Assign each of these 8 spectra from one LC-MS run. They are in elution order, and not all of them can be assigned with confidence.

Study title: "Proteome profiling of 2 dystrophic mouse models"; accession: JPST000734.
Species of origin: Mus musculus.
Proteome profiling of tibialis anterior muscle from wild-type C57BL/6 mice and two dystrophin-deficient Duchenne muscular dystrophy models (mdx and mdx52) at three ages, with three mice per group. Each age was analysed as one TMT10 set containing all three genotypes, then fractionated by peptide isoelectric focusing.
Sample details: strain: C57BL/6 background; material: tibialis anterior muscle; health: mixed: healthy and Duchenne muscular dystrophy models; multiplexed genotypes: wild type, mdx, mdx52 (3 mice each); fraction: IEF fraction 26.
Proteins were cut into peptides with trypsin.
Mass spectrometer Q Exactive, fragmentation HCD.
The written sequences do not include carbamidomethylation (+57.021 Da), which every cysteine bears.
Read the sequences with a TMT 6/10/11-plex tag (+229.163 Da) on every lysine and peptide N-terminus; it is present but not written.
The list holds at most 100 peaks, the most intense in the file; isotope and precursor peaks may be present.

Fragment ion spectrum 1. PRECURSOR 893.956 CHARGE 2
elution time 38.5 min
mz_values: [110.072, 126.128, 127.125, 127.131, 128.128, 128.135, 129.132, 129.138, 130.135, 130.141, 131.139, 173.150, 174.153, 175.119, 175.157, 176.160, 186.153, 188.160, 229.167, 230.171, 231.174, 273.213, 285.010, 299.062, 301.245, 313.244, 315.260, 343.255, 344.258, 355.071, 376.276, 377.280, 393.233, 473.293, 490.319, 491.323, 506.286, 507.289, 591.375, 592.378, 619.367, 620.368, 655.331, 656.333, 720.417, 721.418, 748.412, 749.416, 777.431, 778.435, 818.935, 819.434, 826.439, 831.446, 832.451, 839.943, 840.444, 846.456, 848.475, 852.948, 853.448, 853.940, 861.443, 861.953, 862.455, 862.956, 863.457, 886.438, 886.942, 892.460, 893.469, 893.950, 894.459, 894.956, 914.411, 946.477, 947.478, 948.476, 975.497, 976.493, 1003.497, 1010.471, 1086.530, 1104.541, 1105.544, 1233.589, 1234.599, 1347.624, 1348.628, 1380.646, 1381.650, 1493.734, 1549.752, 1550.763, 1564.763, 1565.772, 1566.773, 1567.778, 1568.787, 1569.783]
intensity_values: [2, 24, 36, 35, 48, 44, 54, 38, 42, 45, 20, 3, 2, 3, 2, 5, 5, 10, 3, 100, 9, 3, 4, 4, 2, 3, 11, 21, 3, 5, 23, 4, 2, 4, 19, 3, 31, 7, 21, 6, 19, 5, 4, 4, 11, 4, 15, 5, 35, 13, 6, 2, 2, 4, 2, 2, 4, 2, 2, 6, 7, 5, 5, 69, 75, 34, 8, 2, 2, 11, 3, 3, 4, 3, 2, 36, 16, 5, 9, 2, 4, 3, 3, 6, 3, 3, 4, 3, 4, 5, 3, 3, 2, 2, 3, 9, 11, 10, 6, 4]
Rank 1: LM(+31.99)IEM(+15.99)DGTENK (90%)
Formula: C68[13C]8H129N15[15N]2O27S2; Calculated monoisotopic mass: 1785.8894 Da
Matched peaks: 126.13 is reporter ion | 127.13 is reporter ion | 127.13 is reporter ion | 128.13 is reporter ion | 128.14 is reporter ion | 129.13 is reporter ion | 129.14 is reporter ion | 130.14 is reporter ion | 130.14 is reporter ion | 131.14 is reporter ion | 230.17 is cleaved tag | 231.17 is cleaved tag 13C | 315.26 is a(1) | 343.26 is b(1) | 344.26 is b(1) 13C | 376.28 is y(1) | 377.28 is y(1) 13C | 473.29 is y(2)-17 | 490.32 is y(2) | 491.32 is y(2) 13C | 506.29 is b(2) | 507.29 is b(2) 13C | 591.38 is a(3) | 592.38 is a(3) 13C | 619.37 is b(3) | 620.37 is b(3) 13C | 720.42 is a(4) | 721.42 is a(4) 13C | 748.41 is b(4) | 749.42 is b(4) 13C | 777.43 is y(5) | 778.44 is y(5) 13C | 831.45 is b(5)-64 | 832.45 is b(5)-64 13C | 861.95 is prec-64^2 | 862.46 is prec-64^2 13C | 862.96 is prec-64^2 13C2 | 863.46 is prec-64^2 13C3 | 893.95 is prec^2 | 894.46 is prec^2 13C | 894.96 is prec^2 13C2 | 946.48 is b(6)-64 | 947.48 is b(6)-64 13C | 948.48 is b(6)-64 13C2 | 975.50 is y(7)-64 | 976.49 is y(7)-64 13C | 1003.50 is b(7)-64 | 1010.47 is b(6) | 1104.54 is y(8)-64 | 1105.54 is y(8)-64 13C | 1233.59 is b(9)-64 | 1234.60 is b(9)-64 13C | 1347.62 is b(10)-64 | 1348.63 is b(10)-64 13C | 1380.65 is y(10)-64 | 1381.65 is y(10)-64 13C

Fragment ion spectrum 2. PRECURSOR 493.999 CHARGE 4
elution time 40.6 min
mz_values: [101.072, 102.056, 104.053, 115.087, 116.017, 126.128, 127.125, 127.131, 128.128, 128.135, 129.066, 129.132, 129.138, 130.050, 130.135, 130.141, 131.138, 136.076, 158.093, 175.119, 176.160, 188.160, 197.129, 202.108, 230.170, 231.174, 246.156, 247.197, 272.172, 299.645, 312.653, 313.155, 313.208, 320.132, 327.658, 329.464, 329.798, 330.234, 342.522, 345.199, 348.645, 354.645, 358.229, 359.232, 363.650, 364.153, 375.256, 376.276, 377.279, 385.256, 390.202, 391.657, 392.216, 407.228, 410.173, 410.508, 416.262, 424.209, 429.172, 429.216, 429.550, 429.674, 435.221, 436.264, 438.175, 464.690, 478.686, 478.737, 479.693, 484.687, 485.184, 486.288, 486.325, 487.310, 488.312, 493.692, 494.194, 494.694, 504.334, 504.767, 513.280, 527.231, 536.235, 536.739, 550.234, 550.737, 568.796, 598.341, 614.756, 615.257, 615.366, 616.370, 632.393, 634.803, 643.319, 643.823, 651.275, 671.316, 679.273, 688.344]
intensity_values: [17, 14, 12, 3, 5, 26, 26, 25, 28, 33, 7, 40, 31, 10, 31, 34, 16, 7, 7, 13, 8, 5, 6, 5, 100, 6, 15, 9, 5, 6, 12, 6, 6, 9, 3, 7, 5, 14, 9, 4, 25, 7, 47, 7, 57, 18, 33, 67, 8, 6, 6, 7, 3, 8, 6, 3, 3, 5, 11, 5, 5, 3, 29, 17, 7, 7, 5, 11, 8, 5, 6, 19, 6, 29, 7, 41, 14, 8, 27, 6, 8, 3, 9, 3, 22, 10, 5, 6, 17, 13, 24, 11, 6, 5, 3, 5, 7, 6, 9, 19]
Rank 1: QQSDMELEIQQK and a calcium ion in place of two protons (+37.947 Da), position not fixed by the fragments (90%)
From protein: Isoleucine--tRNA ligase, mitochondrial (Iars2, Q8BIJ6); Residues: 79-90
Matched peaks: 101.07 is imm Q | 102.06 is imm E | 104.05 is imm M | 126.13 is reporter ion | 127.13 is reporter ion | 127.13 is reporter ion | 128.13 is reporter ion | 128.14 is reporter ion | 129.13 is reporter ion | 129.14 is reporter ion | 130.14 is reporter ion | 130.14 is reporter ion | 131.14 is reporter ion | 230.17 is cleaved tag | 231.17 is cleaved tag 13C | 330.23 is a(1) | 358.23 is b(1) | 359.23 is b(1) 13C | 376.28 is y(1) | 377.28 is y(1) 13C | 486.29 is b(2) | 486.33 is y(2)-18 | 487.31 is y(2)-17 | 488.31 is y(2)-17 13C | 504.33 is y(2) | 504.77 is y(6)-17^2 | 513.28 is y(6)^2 | 568.80 is y(7)-18^2 | 615.37 is y(3)-17 | 616.37 is y(3)-17 13C | 632.39 is y(3) | 634.80 is y(8)-17^2 | 643.32 is y(8)^2 | 671.32 is b(4)-17 | 688.34 is b(4)

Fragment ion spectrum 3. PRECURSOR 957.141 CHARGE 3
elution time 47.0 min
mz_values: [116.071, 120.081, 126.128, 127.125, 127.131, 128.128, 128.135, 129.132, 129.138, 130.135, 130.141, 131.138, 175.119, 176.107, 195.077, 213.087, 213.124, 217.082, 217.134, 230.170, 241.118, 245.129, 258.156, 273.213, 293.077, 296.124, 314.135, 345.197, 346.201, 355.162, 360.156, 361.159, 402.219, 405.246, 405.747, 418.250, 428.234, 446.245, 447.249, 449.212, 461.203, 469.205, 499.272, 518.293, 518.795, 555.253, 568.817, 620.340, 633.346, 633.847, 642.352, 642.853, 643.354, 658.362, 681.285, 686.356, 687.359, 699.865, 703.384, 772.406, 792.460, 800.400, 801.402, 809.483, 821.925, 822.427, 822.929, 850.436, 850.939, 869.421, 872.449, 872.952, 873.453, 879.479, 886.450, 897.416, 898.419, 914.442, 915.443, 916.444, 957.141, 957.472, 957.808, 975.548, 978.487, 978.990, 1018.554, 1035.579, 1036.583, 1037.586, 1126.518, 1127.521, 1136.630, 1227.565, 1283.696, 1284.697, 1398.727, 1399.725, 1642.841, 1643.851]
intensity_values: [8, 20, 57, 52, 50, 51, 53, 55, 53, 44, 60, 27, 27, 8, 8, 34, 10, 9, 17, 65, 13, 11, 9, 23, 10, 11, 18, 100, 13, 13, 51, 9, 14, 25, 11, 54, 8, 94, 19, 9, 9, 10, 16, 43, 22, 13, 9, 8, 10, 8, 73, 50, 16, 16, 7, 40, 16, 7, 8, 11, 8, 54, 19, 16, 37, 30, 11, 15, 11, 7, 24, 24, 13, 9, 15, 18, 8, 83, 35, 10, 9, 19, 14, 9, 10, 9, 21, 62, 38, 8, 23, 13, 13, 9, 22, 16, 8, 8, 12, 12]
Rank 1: DTPE(+14.02)NNPDTPFDFTPENYKR (90%)
Formula: C122[13C]8H191N29[15N]2O42; Calculated monoisotopic mass: 2868.3972 Da; From protein: NADH dehydrogenase [ubiquinone] flavoprotein 2, mitochondrial (Ndufv2, Q9D6J6); Residues: 42-61
Matched peaks: 120.08 is imm F | 126.13 is reporter ion | 127.13 is reporter ion | 127.13 is reporter ion | 128.13 is reporter ion | 128.14 is reporter ion | 129.13 is reporter ion | 129.14 is reporter ion | 130.14 is reporter ion | 130.14 is reporter ion | 131.14 is reporter ion | 175.12 is y(1) | 213.09 is PD internal | 213.12 is PE(+14.02)-28 internal | 217.08 is DT internal | 217.13 is PF-28 internal | 230.17 is cleaved tag | 241.12 is PE(+14.02) internal | 245.13 is PF internal | 296.12 is PDT-18 internal | 314.14 is PDT internal | 345.20 is b(1) | 346.20 is b(1) 13C | 355.16 is PE(+14.02)N internal | 360.16 is PFD internal | 361.16 is PFD internal 13C | 405.25 is y(4)^2 | 405.75 is y(4)^2 13C | 418.25 is a(2) | 428.23 is b(2)-18 | 446.25 is b(2) | 447.25 is b(2) 13C | 461.20 is DTPF internal | 469.21 is PE(+14.02)NN internal | 518.29 is y(6)^2 | 518.80 is y(6)^2 13C | 568.82 is y(7)^2 | 633.35 is y(8)-18^2 | 633.85 is y(8)-18^2 13C | 642.35 is y(8)^2 | 642.85 is y(8)^2 13C | 643.35 is y(8)^2 13C2 | 658.36 is a(4) | 681.29 is PE(+14.02)NNPD internal | 686.36 is b(4) | 687.36 is b(4) 13C | 699.87 is y(9)^2 | 772.41 is a(5) | 792.46 is y(4)-17 | 800.40 is b(5) | 801.40 is b(5) 13C | 809.48 is y(4) | 821.93 is y(11)^2 | 822.43 is y(11)^2 13C | 822.93 is y(11)^2 13C2 | 872.45 is y(12)^2 | 872.95 is y(12)^2 13C | 873.45 is y(12)^2 13C2 | 886.45 is a(6) | 897.42 is b(6)-17 | 898.42 is b(6)-17 13C | 914.44 is b(6) | 915.44 is b(6) 13C | 916.44 is b(6) 13C2 | 957.14 is prec^3 | 957.47 is prec^3 13C | 957.81 is prec^3 13C2 | 978.49 is y(14)^2 | 978.99 is y(14)^2 13C | 1018.55 is y(6)-17 | 1035.58 is y(6) | 1036.58 is y(6) 13C | 1037.59 is y(6) 13C2 | 1126.52 is b(8) | 1127.52 is b(8) 13C | 1136.63 is y(7) | 1227.57 is b(9) | 1283.70 is y(8) | 1284.70 is y(8) 13C | 1398.73 is y(9) | 1399.73 is y(9) 13C | 1642.84 is y(11) | 1643.85 is y(11) 13C

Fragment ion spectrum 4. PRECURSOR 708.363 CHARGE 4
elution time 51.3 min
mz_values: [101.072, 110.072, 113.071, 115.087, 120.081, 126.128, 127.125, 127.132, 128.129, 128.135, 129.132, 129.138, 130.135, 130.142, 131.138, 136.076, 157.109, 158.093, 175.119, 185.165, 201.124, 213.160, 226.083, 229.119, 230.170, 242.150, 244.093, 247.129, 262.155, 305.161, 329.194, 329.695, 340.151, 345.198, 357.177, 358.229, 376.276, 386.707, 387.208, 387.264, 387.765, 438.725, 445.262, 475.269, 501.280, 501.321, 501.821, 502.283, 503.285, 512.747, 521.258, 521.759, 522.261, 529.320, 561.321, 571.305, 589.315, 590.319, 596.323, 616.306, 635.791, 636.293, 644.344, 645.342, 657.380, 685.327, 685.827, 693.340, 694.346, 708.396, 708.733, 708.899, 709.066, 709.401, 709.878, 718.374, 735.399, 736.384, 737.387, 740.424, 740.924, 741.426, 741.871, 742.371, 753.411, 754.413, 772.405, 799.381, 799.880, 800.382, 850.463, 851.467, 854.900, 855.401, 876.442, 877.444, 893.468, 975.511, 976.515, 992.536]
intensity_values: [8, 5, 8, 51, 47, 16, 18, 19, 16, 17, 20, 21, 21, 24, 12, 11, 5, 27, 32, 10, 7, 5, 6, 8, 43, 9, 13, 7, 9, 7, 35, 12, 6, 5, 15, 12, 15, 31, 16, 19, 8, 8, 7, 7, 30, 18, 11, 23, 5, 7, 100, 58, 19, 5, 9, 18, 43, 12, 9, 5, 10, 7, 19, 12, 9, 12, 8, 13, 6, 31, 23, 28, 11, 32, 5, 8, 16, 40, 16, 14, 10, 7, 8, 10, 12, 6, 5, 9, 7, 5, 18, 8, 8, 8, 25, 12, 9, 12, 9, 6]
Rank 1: QSGSFRVLQ(+0.98)DLVNDGPDDRPAGTR (80%); or QSGSFRVLQDLVNDGPDDRPAGTR with an M+1 precursor (5%)
From protein: PDZ and LIM domain protein 3 (Pdlim3, O70209); Residues: 201-224
Matched peaks (best match): 101.07 is imm Q | 120.08 is imm F | 126.13 is reporter ion | 127.13 is reporter ion | 127.13 is reporter ion | 128.13 is reporter ion | 128.14 is reporter ion | 129.13 is reporter ion | 129.14 is reporter ion | 130.14 is reporter ion | 130.14 is reporter ion | 131.14 is reporter ion | 157.11 is y(1)-18 | 158.09 is y(1)-17 | 175.12 is y(1) | 185.17 is VL-28 internal | 201.12 is DL-28 internal | 213.16 is VL internal | 229.12 is DL internal | 230.17 is cleaved tag | 329.19 is y(6)^2 | 329.70 is y(6)^2 13C | 358.23 is b(1) | 386.71 is y(7)^2 | 387.21 is y(7)^2 13C | 445.26 is b(2) | 501.28 is y(5) | 512.75 is y(10)-17^2 | 521.26 is y(10)^2 | 521.76 is y(10)^2 13C | 522.26 is y(10)^2 13C2 | 561.32 is a(4) | 571.31 is b(4)-18 | 589.32 is b(4) | 590.32 is b(4) 13C | 635.79 is y(12)^2 | 636.29 is y(12)^2 13C | 657.38 is y(6) | 685.33 is y(13)^2 | 685.83 is y(13)^2 13C | 718.37 is b(5)-18 | 736.38 is b(5) | 737.39 is b(5) 13C | 741.87 is y(14)^2 | 742.37 is y(14)^2 13C | 772.41 is y(7) | 799.38 is y(15)^2 | 799.88 is y(15)^2 13C | 800.38 is y(15)^2 13C2 | 854.90 is y(16)-18^2 | 855.40 is y(16)-18^2 13C

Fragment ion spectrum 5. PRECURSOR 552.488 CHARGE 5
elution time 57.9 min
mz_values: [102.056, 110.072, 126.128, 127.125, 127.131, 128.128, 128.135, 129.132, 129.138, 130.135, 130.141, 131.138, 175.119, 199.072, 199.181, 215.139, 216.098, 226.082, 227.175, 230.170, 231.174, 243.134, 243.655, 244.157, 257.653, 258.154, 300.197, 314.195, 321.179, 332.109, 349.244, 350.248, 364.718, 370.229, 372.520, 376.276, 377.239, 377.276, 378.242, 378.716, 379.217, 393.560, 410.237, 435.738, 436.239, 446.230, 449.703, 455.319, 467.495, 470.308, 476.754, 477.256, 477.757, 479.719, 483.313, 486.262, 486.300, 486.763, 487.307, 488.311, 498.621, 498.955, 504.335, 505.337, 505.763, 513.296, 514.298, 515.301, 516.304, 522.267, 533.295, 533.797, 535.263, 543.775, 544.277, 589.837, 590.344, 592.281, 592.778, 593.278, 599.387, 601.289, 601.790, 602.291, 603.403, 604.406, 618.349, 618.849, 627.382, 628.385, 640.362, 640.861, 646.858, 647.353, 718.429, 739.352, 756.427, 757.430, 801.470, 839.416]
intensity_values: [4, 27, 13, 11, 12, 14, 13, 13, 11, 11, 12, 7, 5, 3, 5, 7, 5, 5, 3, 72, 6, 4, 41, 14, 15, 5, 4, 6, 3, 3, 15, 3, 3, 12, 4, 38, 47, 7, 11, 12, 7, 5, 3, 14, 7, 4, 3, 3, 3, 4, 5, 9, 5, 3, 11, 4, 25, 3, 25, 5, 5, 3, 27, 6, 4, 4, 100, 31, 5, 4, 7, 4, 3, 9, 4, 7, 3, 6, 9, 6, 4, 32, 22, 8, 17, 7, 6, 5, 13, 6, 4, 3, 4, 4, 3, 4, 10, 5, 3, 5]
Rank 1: FHIENTDDLTTLIIM(+15.99)DVQK plus a calcium ion in place of two protons (+37.947 Da), site not determined (90%)
From protein: Titin (Ttn, A2ASS6); Residues: 35167-35185
Matched peaks: 102.06 is imm E | 110.07 is imm H | 126.13 is reporter ion | 127.13 is reporter ion | 127.13 is reporter ion | 128.13 is reporter ion | 128.14 is reporter ion | 129.13 is reporter ion | 129.14 is reporter ion | 130.14 is reporter ion | 130.14 is reporter ion | 131.14 is reporter ion | 199.18 is LI-28 internal | 215.14 is LT internal | 216.10 is NT internal | 227.18 is LI internal | 230.17 is cleaved tag | 231.17 is cleaved tag 13C | 243.13 is IE internal | 257.65 is b(2)^2 | 258.15 is b(2)^2 13C | 314.20 is b(3)^2 | 332.11 is TDD internal | 349.24 is a(1) | 350.25 is a(1) 13C | 376.28 is y(1) | 377.24 is b(1) | 377.28 is y(1) 13C | 378.24 is b(1) 13C | 378.72 is b(4)^2 | 379.22 is b(4)^2 13C | 435.74 is b(5)^2 | 436.24 is b(5)^2 13C | 477.26 is b(6)-18^2 | 477.76 is b(6)-18^2 13C | 486.26 is b(6)^2 | 486.30 is a(2) | 486.76 is b(6)^2 13C | 487.31 is y(2)-17 | 488.31 is y(2)-17 13C | 504.34 is y(2) | 505.34 is y(2) 13C | 514.30 is b(2) | 515.30 is b(2) 13C | 516.30 is b(2) 13C2 | 535.26 is b(7)-17^2 | 543.78 is b(7)^2 | 544.28 is b(7)^2 13C | 592.28 is b(8)-18^2 | 592.78 is b(8)-17^2 | 593.28 is b(8)-17^2 13C | 599.39 is a(3) | 601.29 is b(8)^2 | 601.79 is b(8)^2 13C | 602.29 is b(8)^2 13C2 | 603.40 is y(3) | 604.41 is y(3) 13C | 627.38 is b(3) | 628.39 is b(3) 13C | 739.35 is y(4)-17 | 756.43 is b(4) | 757.43 is b(4) 13C | 839.42 is y(5)-64

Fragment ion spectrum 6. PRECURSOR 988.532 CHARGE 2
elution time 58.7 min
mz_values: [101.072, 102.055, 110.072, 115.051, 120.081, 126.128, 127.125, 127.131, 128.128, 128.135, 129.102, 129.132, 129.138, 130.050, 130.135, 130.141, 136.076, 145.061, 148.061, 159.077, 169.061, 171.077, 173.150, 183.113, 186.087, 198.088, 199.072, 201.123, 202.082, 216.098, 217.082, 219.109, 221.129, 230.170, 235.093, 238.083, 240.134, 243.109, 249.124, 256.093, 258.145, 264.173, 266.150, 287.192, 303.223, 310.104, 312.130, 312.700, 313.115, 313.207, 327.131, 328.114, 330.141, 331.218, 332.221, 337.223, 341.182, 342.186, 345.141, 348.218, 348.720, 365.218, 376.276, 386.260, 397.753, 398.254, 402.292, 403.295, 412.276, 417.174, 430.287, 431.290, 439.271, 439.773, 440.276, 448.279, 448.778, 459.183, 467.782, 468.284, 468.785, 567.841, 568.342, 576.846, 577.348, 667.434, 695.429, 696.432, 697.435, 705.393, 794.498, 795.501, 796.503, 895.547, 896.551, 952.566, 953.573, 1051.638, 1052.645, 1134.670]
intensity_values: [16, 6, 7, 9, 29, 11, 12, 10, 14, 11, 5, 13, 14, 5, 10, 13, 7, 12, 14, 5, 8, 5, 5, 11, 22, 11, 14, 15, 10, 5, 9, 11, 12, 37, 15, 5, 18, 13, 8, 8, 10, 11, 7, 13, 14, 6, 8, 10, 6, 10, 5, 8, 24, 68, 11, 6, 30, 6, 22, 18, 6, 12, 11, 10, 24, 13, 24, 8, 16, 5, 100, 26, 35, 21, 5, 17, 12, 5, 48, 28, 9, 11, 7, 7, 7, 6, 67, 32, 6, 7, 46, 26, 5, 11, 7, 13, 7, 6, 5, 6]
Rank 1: TVPPAVTGVTFLSGGQSE (99%)
Formula: C85[13C]4H143N20[15N]O29; Calculated monoisotopic mass: 1975.0465 Da; From protein: Fructose-bisphosphate aldolase A (Aldoa, P05064); Residues: 260-277
Matched peaks: 101.07 is imm Q | 102.06 is imm E | 120.08 is imm F | 126.13 is reporter ion | 127.13 is reporter ion | 127.13 is reporter ion | 128.13 is reporter ion | 128.14 is reporter ion | 129.13 is reporter ion | 129.14 is reporter ion | 130.05 is y(1)-18 | 130.14 is reporter ion | 130.14 is reporter ion | 148.06 is y(1) | 202.08 is SGG internal | 217.08 is y(2)-18 | 230.17 is cleaved tag | 235.09 is y(2) | 240.13 is VTG-18 internal | 243.11 is GGQ internal | 258.15 is VTG internal | 266.15 is PPA internal | 303.22 is a(1) | 330.14 is SGGQ internal | 331.22 is b(1) | 332.22 is b(1) 13C | 345.14 is y(3)-18 | 365.22 is VPPA internal | 402.29 is a(2) | 403.30 is a(2) 13C | 412.28 is b(2)-18 | 430.29 is b(2) | 431.29 is b(2) 13C | 459.18 is y(5)-18 | 667.43 is a(5) | 695.43 is b(5) | 696.43 is b(5) 13C | 697.44 is b(5) 13C2 | 794.50 is b(6) | 795.50 is b(6) 13C | 796.50 is b(6) 13C2 | 895.55 is b(7) | 896.55 is b(7) 13C | 952.57 is b(8) | 953.57 is b(8) 13C | 1051.64 is b(9) | 1052.65 is b(9) 13C | 1134.67 is b(10)-18

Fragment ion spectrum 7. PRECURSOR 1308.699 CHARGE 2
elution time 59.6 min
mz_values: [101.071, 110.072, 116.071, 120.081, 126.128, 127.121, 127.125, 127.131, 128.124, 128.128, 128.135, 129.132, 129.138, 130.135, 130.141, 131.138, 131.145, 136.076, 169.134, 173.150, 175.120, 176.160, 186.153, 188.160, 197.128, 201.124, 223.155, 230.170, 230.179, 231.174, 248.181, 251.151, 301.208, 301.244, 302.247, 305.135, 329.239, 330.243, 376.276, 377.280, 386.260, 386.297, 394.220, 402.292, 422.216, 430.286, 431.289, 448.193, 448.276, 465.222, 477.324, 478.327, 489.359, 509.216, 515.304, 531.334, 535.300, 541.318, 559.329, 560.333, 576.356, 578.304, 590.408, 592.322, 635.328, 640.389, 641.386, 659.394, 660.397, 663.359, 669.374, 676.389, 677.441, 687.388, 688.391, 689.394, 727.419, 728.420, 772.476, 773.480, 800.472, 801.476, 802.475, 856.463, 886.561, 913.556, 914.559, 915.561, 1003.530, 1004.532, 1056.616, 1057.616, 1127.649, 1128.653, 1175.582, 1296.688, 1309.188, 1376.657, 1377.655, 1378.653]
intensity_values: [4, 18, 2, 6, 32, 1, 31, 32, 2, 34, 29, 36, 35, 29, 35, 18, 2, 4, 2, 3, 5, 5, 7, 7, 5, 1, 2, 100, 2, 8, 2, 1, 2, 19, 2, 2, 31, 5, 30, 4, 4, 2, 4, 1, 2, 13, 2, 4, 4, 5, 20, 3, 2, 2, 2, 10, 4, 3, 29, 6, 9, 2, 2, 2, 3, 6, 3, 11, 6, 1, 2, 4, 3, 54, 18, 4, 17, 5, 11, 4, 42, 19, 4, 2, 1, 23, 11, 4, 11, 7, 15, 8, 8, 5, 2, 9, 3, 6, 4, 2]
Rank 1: VTEQLIE(+14.02)AISNGDFESYTK (90%)
Formula: C111[13C]8H188N24[15N]2O39; Calculated monoisotopic mass: 2615.3736 Da; From protein: Calcium/calmodulin-dependent protein kinase type II subunit alpha (Camk2a, P11798); Residues: 353-371
Matched peaks: 101.07 is imm Q | 120.08 is imm F | 126.13 is reporter ion | 127.12 is reporter ion | 127.13 is reporter ion | 127.13 is reporter ion | 128.12 is reporter ion | 128.13 is reporter ion | 128.14 is reporter ion | 129.13 is reporter ion | 129.14 is reporter ion | 130.14 is reporter ion | 130.14 is reporter ion | 131.14 is reporter ion | 131.15 is reporter ion | 136.08 is imm Y | 201.12 is IS internal | 230.17 is cleaved tag | 231.17 is cleaved tag 13C | 301.24 is a(1) | 302.25 is a(1) 13C | 329.24 is b(1) | 330.24 is b(1) 13C | 376.28 is y(1) | 377.28 is y(1) 13C | 402.29 is a(2) | 430.29 is b(2) | 431.29 is b(2) 13C | 477.32 is y(2) | 478.33 is y(2) 13C | 531.33 is a(3) | 541.32 is b(3)-18 | 559.33 is b(3) | 560.33 is b(3) 13C | 640.39 is y(3) | 659.39 is a(4) | 660.40 is a(4) 13C | 669.37 is b(4)-18 | 687.39 is b(4) | 688.39 is b(4) 13C | 689.39 is b(4) 13C2 | 727.42 is y(4) | 728.42 is y(4) 13C | 772.48 is a(5) | 773.48 is a(5) 13C | 800.47 is b(5) | 801.48 is b(5) 13C | 802.48 is b(5) 13C2 | 856.46 is y(5) | 913.56 is b(6) | 914.56 is b(6) 13C | 915.56 is b(6) 13C2 | 1003.53 is y(6) | 1004.53 is y(6) 13C | 1056.62 is b(7) | 1057.62 is b(7) 13C | 1127.65 is b(8) | 1128.65 is b(8) 13C | 1175.58 is y(8) | 1376.66 is y(10) | 1377.66 is y(10) 13C | 1378.65 is y(10) 13C2

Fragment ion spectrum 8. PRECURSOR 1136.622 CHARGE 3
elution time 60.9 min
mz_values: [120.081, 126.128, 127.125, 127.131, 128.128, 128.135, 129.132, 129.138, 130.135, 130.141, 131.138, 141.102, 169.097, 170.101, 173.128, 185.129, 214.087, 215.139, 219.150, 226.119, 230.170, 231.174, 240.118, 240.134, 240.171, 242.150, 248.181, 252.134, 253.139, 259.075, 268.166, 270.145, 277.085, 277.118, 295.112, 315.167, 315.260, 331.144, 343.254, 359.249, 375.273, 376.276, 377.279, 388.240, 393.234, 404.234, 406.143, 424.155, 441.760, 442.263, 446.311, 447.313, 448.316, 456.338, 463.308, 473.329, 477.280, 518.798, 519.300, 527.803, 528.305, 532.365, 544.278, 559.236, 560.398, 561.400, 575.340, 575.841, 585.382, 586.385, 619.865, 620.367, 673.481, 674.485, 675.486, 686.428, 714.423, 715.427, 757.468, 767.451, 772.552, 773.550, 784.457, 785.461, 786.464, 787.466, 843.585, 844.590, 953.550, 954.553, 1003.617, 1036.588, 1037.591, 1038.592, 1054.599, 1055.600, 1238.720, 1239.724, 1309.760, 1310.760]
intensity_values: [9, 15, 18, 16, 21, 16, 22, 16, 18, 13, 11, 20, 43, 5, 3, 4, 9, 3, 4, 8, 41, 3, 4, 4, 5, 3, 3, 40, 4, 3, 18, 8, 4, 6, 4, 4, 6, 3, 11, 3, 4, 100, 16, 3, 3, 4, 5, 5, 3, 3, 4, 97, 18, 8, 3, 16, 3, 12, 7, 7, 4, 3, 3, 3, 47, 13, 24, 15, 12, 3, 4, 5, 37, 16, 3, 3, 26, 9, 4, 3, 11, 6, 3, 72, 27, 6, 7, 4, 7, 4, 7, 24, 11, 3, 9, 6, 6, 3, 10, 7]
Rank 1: IIEEAPATIAAPAVFEFM(+15.99)EQCAVLLAK with an M+1 precursor (95%)
Formula: C150[13C]8H254N32[15N]2O44S2; Calculated monoisotopic mass: 3405.8334 Da; From protein: Acetyl-CoA carboxylase 2 (Acacb, E9Q4Z2); Residues: 520-546
Matched peaks: 120.08 is imm F | 126.13 is reporter ion | 127.13 is reporter ion | 127.13 is reporter ion | 128.13 is reporter ion | 128.14 is reporter ion | 129.13 is reporter ion | 129.14 is reporter ion | 130.14 is reporter ion | 130.14 is reporter ion | 131.14 is reporter ion | 141.10 is AP-28 internal | 169.10 is AP internal | 170.10 is AP internal 13C | 185.13 is IA internal | 215.14 is TI internal | 230.17 is cleaved tag | 231.17 is cleaved tag 13C | 240.13 is APA internal | 252.13 is PAT-18 internal | 253.14 is PAT-18 internal 13C | 259.08 is M(+15.99)E-18 internal | 268.17 is PAV internal | 270.15 is PAT internal | 277.09 is M(+15.99)E internal | 277.12 is FE internal | 295.11 is FM(+15.99) internal | 315.26 is a(1) | 331.14 is CAV internal | 343.25 is b(1) | 359.25 is y(1)-17 | 376.28 is y(1) | 377.28 is y(1) 13C | 406.14 is EFM(+15.99)-18 internal | 424.16 is EFM(+15.99) internal | 447.31 is y(2) | 448.32 is y(2) 13C | 456.34 is b(2) | 544.28 is PAVFE internal | 560.40 is y(3) | 561.40 is y(3) 13C | 585.38 is b(3) | 586.39 is b(3) 13C | 673.48 is y(4) | 674.49 is y(4) 13C | 675.49 is y(4) 13C2 | 686.43 is a(4) | 714.42 is b(4) | 715.43 is b(4) 13C | 757.47 is a(5) | 767.45 is b(5)-18 | 772.55 is y(5) | 773.55 is y(5) 13C | 785.46 is b(5) | 786.46 is b(5) 13C | 787.47 is b(5) 13C2 | 843.59 is y(6) | 844.59 is y(6) 13C | 953.55 is b(7) | 954.55 is b(7) 13C | 1003.62 is y(7) | 1036.59 is b(8)-18 | 1037.59 is b(8)-18 13C | 1038.59 is b(8)-18 13C2 | 1054.60 is b(8) | 1055.60 is b(8) 13C | 1238.72 is b(10) | 1239.72 is b(10) 13C | 1309.76 is b(11) | 1310.76 is b(11) 13C